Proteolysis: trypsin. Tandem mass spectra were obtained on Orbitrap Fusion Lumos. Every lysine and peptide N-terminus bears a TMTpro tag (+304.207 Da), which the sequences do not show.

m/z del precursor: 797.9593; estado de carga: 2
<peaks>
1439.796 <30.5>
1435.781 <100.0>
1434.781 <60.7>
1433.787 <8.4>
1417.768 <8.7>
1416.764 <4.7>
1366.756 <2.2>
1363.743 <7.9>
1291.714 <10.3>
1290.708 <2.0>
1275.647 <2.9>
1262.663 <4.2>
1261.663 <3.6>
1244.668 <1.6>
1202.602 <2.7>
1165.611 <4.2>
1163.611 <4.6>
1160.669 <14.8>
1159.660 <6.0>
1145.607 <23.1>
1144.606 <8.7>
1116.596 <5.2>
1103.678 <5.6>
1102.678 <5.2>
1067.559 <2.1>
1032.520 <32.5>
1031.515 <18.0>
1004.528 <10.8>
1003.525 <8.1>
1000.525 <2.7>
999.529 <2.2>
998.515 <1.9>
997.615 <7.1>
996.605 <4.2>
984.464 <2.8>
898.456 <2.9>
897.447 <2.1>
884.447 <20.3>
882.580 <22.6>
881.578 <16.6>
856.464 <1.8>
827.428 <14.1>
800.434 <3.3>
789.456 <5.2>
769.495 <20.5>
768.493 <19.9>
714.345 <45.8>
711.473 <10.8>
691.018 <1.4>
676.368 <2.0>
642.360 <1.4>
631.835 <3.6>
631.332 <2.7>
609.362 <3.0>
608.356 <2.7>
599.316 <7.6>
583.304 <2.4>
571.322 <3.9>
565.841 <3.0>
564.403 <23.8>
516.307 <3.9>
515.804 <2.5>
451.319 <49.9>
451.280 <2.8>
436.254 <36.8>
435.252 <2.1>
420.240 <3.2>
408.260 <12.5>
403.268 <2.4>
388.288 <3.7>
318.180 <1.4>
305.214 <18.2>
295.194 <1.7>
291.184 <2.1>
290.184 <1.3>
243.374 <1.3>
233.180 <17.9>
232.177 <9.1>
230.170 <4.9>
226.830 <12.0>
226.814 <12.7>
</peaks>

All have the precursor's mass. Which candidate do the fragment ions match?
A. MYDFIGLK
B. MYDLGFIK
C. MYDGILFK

The answer is B, MYDLGFIK. b and y ions that find a matching peak: 10 for A, 14 for B and 10 for C.

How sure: very high, 99%
Annotated peaks: 451.319 y1, 714.345 b3, 436.254 b1, 564.403 y2, 884.447 b5, 768.493 y4, 305.214 whole tag, 1031.515 b6, 881.578 y5, 827.428 b4, 408.260 a1, 711.473 y3, 1144.606 b7, 1003.525 a6, 599.316 b2, 1159.660 y7, 996.605 y6, 571.322 a2, 318.180 internal LGF